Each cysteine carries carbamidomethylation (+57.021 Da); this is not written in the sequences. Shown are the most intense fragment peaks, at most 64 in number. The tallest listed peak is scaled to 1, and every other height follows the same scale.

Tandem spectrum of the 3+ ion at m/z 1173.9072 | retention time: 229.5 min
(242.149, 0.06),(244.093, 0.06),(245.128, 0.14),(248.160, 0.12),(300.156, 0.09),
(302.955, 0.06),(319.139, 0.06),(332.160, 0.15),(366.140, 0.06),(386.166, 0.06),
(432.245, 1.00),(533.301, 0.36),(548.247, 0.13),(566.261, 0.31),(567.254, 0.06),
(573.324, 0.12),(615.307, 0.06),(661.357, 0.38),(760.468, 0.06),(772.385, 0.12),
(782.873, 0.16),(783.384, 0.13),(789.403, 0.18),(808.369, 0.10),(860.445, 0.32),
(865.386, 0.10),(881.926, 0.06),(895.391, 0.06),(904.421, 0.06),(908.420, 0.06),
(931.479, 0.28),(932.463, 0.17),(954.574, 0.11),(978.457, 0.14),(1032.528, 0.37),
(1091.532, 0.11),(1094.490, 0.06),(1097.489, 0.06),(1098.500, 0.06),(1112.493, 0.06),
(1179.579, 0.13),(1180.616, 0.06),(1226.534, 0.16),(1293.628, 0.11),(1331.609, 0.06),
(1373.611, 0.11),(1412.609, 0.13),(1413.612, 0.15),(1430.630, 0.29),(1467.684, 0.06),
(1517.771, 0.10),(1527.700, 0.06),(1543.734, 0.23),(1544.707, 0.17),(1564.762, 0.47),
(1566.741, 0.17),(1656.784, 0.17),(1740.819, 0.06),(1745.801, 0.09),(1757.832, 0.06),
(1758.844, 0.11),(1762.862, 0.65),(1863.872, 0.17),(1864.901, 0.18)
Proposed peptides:
1. PFSFSPSGTGFNFGIITPTPSSNFTAAQGATPSTK - 99%
Mods: none
Formula: C160H235N39O51
Calculated mass: 3518.6994 Da
Precursor error: +0.1 ppm
Share of listed intensity explained: 78%
Bonds covered: 23 of 34
Protein: Nuclear pore complex protein Nup214 (NUP214, P35658)
Species: Homo sapiens
Measured neutral mass: 3518.700 Da
Residues the ladder does not order: P1-F2, F4-S5, P6-T9, G10-F11, P18-T19, G29-A30, P32-S33, T34-K35
Annotation:
245.128 b2
248.160 y2
300.156 int TPT
319.139 int GFN
332.160 b3
386.166 int PSSN
432.245 y4
533.301 y5
548.247 b5-H2O
566.261 b5
661.357 y7
772.385 y8-NH3
782.873 y16++
789.403 y8
860.445 y9
881.926 y18++
908.420 b9
931.479 y10
932.463 y19++
1032.528 y11
1094.490 b11-H2O
1112.493 b11
1179.579 y12
1226.534 b12
1293.628 y13
1373.611 b13
1412.609 b14-H2O
1413.612 b14-NH3
1430.630 b14
1467.684 y15
1543.734 b15
1564.762 y16
1656.784 b16
1740.819 b17-NH3
1745.801 y18-NH3
1757.832 b17
1758.844 b17 isotope
1762.862 y18
1863.872 y19

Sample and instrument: Sample: Homo sapiens. Experimental condition: material: cell line; strain: JHOS2. Protease for the digest: trypsin. Fragmentation | HCD.